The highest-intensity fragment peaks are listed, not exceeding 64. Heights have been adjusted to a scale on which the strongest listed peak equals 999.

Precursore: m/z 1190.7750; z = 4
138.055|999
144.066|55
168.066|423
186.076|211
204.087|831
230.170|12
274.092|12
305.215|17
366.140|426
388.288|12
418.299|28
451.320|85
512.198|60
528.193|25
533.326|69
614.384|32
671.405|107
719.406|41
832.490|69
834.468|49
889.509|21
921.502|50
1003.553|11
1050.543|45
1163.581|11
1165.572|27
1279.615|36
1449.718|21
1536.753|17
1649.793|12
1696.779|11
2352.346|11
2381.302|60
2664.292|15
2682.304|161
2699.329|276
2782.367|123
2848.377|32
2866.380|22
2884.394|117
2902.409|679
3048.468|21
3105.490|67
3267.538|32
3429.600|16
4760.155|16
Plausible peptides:
  [TMTpro]-LDWLGNC[Carbamidomethyl]SGLNDESYGYK[TMTpro] carrying about 2061 Da of N-glycan of unsettled composition [0.90]
Observed mass: 4759.071 Da
Marked peaks:
* 451.320 = y1
* 614.384 = y2
* 671.405 = y3
* 834.468 = y4
* 921.502 = y5
* 1050.543 = y6
* 1165.572 = y7
* 1279.615 = y8
* 1449.718 = y10
* 1536.753 = y11
* 1696.779 = y12
* 418.299 = b1
* 533.326 = b2
* 719.406 = b3
* 832.490 = b4
* 889.509 = b5
* 1003.553 = b6
* 1163.581 = b7
* 1649.793 = b12
* 138.055 = oxonium HexNAc fragment
* 144.066 = oxonium HexNAc fragment
* 168.066 = oxonium HexNAc-2H2O
* 186.076 = oxonium HexNAc-H2O
* 204.087 = oxonium HexNAc
* 366.140 = oxonium HexHexNAc
* 512.198 = oxonium HexHexNAcFuc
* 528.193 = oxonium Hex2HexNAc
* 2699.329 = Y0
* 2902.409 = Y1
* 3048.468 = Y1+Fuc
* 3105.490 = Y2
* 3267.538 = Y3
* 3429.600 = Y4
* 305.215 = intact tag

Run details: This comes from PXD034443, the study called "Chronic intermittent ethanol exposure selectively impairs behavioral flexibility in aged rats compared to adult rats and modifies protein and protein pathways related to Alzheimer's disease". Organism: Rattus norvegicus. Sample conditions: material: hippocampus; time: young adult (8 weeks old at start); tmt mix: ethanol gavage and water gavage rats; fraction: 3. The digestion used trypsin. Measurements were performed with Q Exactive HF as the instrument.